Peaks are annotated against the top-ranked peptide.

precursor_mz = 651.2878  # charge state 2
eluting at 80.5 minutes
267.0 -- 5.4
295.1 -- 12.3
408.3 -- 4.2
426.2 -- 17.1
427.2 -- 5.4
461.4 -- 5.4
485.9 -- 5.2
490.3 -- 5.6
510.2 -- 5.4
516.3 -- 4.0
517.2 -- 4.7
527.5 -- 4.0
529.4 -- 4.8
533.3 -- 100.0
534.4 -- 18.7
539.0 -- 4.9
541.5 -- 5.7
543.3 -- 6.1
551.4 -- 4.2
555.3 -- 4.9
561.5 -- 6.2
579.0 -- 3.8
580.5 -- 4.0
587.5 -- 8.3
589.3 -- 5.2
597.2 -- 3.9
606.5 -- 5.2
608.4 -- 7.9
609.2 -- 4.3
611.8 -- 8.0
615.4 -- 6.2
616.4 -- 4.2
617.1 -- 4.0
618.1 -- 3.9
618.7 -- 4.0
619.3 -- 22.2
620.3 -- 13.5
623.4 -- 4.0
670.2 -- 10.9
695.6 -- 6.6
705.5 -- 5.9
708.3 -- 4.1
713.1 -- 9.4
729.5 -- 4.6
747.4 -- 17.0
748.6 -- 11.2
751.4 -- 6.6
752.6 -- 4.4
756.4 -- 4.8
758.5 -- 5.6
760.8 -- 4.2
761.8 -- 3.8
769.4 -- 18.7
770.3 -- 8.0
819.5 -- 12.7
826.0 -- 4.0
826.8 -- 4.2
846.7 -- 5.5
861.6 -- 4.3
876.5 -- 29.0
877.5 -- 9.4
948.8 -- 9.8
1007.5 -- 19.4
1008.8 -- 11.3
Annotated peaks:
- y4, 533.3
- y6, 747.4
- y7, 876.5
- y8, 1007.5
- b2, 295.1
- b3, 426.2
- b4, 555.3
- b5, 670.2
- b6, 769.4
- y4-NH3, 516.3
- y5-NH3, 615.4
- b3-H2O, 408.3
- b3 iso1, 427.2
- y4 iso1, 534.4
- b6 iso1, 770.3
- y7 iso1, 877.5
Possible sequences:
* M(ox)FMEDVPNFR, very high, 99%
Monoisotopic mass: 1300.5580 Da
Mass error: +2.3 ppm
Share of listed intensity explained: 49%
Backbone bonds with an ion: 5 of 9
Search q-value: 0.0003
Observed mass: 1300.561 Da
Order not fixed by the main ion series: M1-F2, P7-R10

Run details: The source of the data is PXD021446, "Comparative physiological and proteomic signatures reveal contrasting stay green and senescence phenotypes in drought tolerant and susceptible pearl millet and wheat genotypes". Organisms in this study: Triticum aestivum and [Pennisetum] glaucum subsp. monodii. Comparative physiological and proteomic study of drought stress responses in drought-tolerant and susceptible genotypes of pearl millet (843-22B, ICTP8203) and wheat (White Fife, TRI 5630). Roots, leaves and seeds were collected from well-watered control and drought-stressed plants with four biological replicates per condition to define stay-green and senescence proteome signatures. Experimental condition: extract: total protein, SDS-PAGE pre-fractionated, in-gel tryptic digest. Protease: trypsin. The fragmentation method was CID, and the measurements were made on LTQ Orbitrap Elite. The fragment scans are low resolution (about ±0.5 m/z).